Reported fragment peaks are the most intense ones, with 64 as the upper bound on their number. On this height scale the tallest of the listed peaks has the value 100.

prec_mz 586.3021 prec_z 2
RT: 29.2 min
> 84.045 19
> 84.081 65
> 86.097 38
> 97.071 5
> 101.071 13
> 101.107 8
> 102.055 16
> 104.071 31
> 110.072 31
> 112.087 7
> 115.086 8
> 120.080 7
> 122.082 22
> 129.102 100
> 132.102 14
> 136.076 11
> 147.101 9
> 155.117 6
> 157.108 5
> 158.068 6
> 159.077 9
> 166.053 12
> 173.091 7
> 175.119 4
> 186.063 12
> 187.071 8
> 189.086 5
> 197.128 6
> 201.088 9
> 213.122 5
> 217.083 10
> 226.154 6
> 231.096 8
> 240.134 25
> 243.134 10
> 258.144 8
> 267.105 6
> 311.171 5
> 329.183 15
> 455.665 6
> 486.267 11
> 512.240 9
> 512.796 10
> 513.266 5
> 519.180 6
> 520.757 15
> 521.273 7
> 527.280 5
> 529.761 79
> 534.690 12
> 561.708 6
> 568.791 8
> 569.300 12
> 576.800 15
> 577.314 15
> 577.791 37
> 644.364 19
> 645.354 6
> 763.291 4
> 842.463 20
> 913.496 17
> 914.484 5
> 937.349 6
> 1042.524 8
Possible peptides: {"AERENFHRL": "45%"}
Observed mass: 1170.590 Da
Marked peaks: immonium E-H2O at 84.045 | immonium L/I at 86.097 | immonium E at 102.055 | immonium H at 110.072 | immonium R-NH3 at 112.087 | immonium F at 120.080 | y1 at 132.102 | a2 at 173.091 | b2 at 201.088 | y7 2+ at 486.267 | b8-NH3 2+ at 512.240 | b8 2+ at 520.757 | precursor-NH3 2+ at 577.791

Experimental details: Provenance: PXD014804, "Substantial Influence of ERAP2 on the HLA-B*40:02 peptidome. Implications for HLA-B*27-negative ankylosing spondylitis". Sample species: Homo sapiens. Conditions of this sample: strain: HMy2.C1R transfected with HLA-B*40:02; material: B lymphoblastoid cells; extract: HLA class I-bound peptides (W6/32 immunoaffinity, acid elution). The workflow contained no protease digestion step. MS/MS on Q Exactive, fragmentation by HCD.